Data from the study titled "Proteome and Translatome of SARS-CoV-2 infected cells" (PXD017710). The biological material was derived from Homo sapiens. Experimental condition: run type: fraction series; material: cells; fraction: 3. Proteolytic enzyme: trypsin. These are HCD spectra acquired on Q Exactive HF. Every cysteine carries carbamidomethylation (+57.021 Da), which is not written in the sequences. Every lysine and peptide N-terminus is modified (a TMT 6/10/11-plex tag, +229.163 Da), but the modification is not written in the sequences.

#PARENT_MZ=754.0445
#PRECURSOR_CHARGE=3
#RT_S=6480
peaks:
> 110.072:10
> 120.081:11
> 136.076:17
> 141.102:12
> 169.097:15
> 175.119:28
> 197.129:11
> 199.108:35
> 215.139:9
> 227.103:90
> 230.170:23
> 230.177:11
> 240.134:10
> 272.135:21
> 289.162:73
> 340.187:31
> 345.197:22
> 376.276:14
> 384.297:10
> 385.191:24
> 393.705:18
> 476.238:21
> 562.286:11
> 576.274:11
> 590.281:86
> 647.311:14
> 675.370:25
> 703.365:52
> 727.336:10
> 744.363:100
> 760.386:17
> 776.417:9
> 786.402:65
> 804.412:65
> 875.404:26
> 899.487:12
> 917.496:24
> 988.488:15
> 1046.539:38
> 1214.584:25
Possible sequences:
- DMNLTLEPEIMPAATDNR (very strong)
Molecular formula: C92[13C]4H159N24[15N]O33S2 | Precursor error: +1.7 ppm | Intensity explained: 88% | Bond coverage: 14 of 17 | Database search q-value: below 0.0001 | Source protein: Aminoacylase-1 (ACY1, Q03154) | Location: 333-350 | Residues whose order the peaks leave open: P8-E9, A14-D16
Marked peaks:
* 141.102 = internal-PA-CO
* 169.097 = internal-PA
* 175.119 = y1
* 197.129 = internal-LT-H2O
* 199.108 = internal-EP-CO
* 215.139 = internal-LT
* 227.103 = internal-EP
* 230.170 = cleaved tag
* 240.134 = internal-PAA
* 272.135 = y2-NH3
* 289.162 = y2
* 340.187 = internal-LEP
* 345.197 = b1
* 476.238 = b2
* 562.286 = a3
* 576.274 = y5
* 590.281 = b3
* 647.311 = y6
* 675.370 = a4
* 703.365 = b4
* 727.336 = y7-NH3
* 744.363 = y7
* 776.417 = a5
* 786.402 = b5-H2O
* 804.412 = b5
* 875.404 = y8
* 899.487 = b6-H2O
* 917.496 = b6
* 988.488 = y9
* 1046.539 = b7
* 1214.584 = y11